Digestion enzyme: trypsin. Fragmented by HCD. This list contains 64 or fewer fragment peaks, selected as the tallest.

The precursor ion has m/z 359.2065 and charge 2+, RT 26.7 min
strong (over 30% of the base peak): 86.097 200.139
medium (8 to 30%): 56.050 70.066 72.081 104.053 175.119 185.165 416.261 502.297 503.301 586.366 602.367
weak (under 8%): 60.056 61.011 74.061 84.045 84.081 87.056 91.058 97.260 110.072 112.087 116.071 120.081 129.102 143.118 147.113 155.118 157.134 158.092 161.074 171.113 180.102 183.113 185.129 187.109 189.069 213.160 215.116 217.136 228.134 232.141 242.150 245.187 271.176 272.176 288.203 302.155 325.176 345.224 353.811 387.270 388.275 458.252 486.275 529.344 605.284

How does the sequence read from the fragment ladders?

Converting the precursor at m/z 359.2065 (2+) to neutral mass gives 716.398 Da.

Series: y; read from: C-terminus; start: water plus a proton (19.018):
y1 175.119: +156.101 = R
y2 232.141: +57.022 = G
y3 345.224: +113.083 = L/I
y4 416.261: +71.037 = A
y5 529.344: +113.083 = L/I
y6 586.366: +57.022 = G
Step from the last y ion to MH+: 131.04 = M

b ions: N-terminus first, starting mass one proton (1.007):
b2 189.069: +188.062 = possibly G + M, or S + T (order not shown)
b3 302.155: +113.086 = L/I
b5 486.275: +184.120 = possibly A + L/I (order not shown)
From the last b ion up to MH+ less water: 213.12 = possibly G + R, or N + V (order not shown)

For the matched peptide, MGLALGR, the calculated mass is 716.400 Da. Telling L from I takes more than these masses.

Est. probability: 99%
Peak annotations: {"L/I immonium": 86.097, "M immonium": 104.053, "y1": 175.119, "y6": 586.366, "y4": 416.261, "b2": 189.069, "y3": 345.224, "y1-NH3": 158.092, "y5": 529.344, "int(LA-CO)": 157.134, "R-NH3 immonium": 112.087, "int(GL-CO)": 143.118, "int(GLA)": 242.150, "a2": 161.074, "y2": 232.141, "int(LA)": 185.129, "int(GL)": 171.113, "y2-NH3": 215.116, "b3": 302.155, "b5": 486.275}